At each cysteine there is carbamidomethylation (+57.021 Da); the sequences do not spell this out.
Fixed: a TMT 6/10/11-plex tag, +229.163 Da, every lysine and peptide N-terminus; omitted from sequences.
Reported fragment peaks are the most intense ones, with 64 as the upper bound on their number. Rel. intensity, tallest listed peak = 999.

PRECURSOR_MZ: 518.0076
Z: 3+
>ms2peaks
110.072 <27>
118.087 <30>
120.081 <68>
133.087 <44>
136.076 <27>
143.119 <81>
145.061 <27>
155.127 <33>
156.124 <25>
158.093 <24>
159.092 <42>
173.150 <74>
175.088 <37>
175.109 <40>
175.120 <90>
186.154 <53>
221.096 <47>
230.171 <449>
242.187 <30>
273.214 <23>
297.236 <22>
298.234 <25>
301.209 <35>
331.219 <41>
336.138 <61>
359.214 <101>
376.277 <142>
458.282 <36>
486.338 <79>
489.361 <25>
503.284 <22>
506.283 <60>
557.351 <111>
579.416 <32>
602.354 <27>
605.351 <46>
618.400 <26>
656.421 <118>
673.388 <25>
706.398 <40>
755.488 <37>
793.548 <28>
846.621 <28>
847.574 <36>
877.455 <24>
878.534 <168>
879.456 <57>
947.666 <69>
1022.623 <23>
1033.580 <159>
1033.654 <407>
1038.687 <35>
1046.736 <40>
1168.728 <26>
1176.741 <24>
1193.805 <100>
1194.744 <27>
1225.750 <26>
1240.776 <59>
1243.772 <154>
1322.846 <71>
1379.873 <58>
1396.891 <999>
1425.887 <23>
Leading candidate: SIEFLKK
Probability: 0.90
Modifications: only the fixed ones
Precursor error: +0.3 ppm
Bonds covered: 2 of 6
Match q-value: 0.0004
Species: Cupriavidus necator
Fragment ions: 376.277 y1; 846.621 y3; 706.398 b4; 1176.741 b6; 120.081 imm F; 230.171 cleaved tag

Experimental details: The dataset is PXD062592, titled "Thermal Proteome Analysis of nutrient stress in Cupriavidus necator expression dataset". The sample material stems from Cupriavidus necator H16. Conditions of this sample: strain: H16; material: cells. The protease here was trypsin. Measurements were performed with Q Exactive as the instrument. Fragment peaks have been charge-reduced to 1+ wherever their charge could be determined.